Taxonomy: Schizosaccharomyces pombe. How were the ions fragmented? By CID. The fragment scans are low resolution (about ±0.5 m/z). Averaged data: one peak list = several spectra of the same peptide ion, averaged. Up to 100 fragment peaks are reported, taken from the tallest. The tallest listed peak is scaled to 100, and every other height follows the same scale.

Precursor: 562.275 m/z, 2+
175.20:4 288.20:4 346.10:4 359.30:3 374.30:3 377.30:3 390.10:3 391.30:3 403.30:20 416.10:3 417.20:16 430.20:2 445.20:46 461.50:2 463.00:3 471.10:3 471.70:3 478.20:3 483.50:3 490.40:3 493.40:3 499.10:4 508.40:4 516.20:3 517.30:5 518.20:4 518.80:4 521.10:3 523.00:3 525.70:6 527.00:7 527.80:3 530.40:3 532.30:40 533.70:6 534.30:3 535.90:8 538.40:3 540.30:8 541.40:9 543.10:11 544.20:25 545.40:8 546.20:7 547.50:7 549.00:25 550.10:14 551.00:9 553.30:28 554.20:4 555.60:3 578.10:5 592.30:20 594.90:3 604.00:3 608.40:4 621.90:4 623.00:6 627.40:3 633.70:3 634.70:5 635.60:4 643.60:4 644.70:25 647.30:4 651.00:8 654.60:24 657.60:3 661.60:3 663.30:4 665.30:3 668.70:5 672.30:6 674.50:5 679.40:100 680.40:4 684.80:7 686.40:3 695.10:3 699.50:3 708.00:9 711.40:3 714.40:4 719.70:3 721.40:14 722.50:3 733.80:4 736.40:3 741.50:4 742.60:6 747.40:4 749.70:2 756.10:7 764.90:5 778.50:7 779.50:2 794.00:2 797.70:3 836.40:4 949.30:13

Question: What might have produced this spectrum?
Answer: {"Q(-17.03)SFVFEDIR": "99%"}

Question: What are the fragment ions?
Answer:
y1: 175.20
y2: 288.20
b3: 346.10
y3: 403.30
b4: 445.20
y4: 532.30
p-18^2: 553.30
b5: 592.30
y5: 679.40
y5 isotope: 680.40
b6: 721.40
b6 isotope: 722.50
y6: 778.50
y6 isotope: 779.50
b7: 836.40